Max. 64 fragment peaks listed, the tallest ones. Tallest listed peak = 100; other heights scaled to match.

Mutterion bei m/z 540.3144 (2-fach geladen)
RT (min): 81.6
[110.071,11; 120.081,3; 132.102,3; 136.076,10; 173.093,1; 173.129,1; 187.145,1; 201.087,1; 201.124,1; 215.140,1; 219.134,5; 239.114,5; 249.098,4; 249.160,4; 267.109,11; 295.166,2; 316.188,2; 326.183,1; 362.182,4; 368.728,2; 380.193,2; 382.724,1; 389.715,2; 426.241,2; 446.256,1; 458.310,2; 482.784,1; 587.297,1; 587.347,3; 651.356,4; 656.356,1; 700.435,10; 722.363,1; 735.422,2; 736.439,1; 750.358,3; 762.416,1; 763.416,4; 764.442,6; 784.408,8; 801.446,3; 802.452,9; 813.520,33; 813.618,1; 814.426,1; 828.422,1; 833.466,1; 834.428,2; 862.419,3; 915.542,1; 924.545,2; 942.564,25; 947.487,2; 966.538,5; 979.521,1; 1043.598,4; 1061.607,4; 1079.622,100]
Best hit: HELLERIGL (prob. 0.99)
Modifications: none
Theoretical neutral mass: 1078.6135 Da
Precursor error: +0.7 ppm
Cleavages seen: 8 of 8
Species: Homo sapiens
Neutral mass: 1078.614 Da
Residues whose order the peaks leave open: none
Fragment matches:
110.071  H immonium
132.102  y1
239.114  a2
249.098  b2-H2O
267.109  b2
362.182  b3-H2O
380.193  b3
389.715  b6^2
446.256  b7^2
458.310  y4
587.347  y5
700.435  y6
813.520  y7
924.545  y8-H2O
942.564  y8
1079.622  prec

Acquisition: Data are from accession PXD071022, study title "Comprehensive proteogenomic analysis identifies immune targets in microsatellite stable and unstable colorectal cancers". This one is from Homo sapiens. Recorded for this sample: material: primary tumor tissue (colon); clinical group: colorectal adenocarcinoma; extract: HLA class I peptides (W6/32 immunoprecipitation). No protease digestion was performed before the peptides were measured. MS used: Orbitrap Ascend.